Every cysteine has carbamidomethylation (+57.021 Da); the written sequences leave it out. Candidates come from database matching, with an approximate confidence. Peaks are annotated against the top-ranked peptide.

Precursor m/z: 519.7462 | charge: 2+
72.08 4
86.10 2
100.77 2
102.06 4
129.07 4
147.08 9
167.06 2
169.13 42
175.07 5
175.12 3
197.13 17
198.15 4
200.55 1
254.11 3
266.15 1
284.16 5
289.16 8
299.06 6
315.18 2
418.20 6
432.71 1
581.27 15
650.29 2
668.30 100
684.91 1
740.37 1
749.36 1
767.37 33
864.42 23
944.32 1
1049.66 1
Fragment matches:
y1 +R	175.12
y3 +GG	289.16
y4 +E	418.20
y5 +Y	581.27
y6 +S	668.30
y7 +V	767.37
y8 +P	864.42
y8++	432.71
b2 +SS	175.07
y6-H2O	650.29
y7-H2O	749.36
b3-H2O	254.11
a2	147.08
int PV-CO	169.13
int PV	197.13
int SPV-H2O	266.15
int SPV	284.16
Imm-V	72.08
Imm-E	102.06
Peptide candidates:
* SSPVSYEGGR (99%)
Cleavages seen: 7 of 9
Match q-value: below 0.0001
Residues whose order the peaks leave open: none

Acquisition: The sample was taken from Schistosoma mansoni. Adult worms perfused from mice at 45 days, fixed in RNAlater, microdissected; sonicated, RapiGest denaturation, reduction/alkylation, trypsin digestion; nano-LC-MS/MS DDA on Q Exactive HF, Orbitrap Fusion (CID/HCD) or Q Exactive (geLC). Experimental condition: material: esophageal fragment; time: adult, 45 days after mouse infection. Peptides were generated by digestion with trypsin.